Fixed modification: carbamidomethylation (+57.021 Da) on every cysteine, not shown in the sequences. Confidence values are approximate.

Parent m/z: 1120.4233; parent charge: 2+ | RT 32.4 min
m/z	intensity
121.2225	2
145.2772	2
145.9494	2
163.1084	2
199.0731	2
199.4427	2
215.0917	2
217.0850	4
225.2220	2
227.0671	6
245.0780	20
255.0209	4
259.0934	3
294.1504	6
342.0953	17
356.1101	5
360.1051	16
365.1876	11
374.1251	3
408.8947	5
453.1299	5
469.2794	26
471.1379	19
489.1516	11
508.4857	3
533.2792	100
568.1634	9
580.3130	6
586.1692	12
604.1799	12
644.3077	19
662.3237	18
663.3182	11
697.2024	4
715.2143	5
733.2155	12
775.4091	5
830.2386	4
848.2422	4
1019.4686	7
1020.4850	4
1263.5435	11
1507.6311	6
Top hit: EDDEDEDEDEDEIEPAAM[+15.9949]K - secure
Chemical formula: C87H130N20O47S
Backbone bonds with an ion: 13 of 18
Organism: Homo sapiens
Observed mass: 2238.832 Da
Peak identities: 217.0850 is a(2) | 227.0671 is b(2)-H2O | 245.0780 is b(2) | 294.1504 is y(2) | 342.0953 is b(3)-H2O | 356.1101 is int EDE-H2O | 360.1051 is b(3) | 365.1876 is y(3) | 374.1251 is int EDE | 469.2794 is y(5)-CH4SO | 471.1379 is b(4)-H2O | 489.1516 is b(4) | 533.2792 is y(5) | 586.1692 is b(5)-H2O | 604.1799 is b(5) | 644.3077 is y(6)-H2O | 662.3237 is y(6) | 715.2143 is b(6)-H2O | 733.2155 is b(6) | 775.4091 is y(7) | 830.2386 is b(7)-H2O | 848.2422 is b(7) | 1019.4686 is y(9) | 1263.5435 is y(11) | 1507.6311 is y(13)

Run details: The sample is from Homo sapiens. Peptides were fragmented with HCD.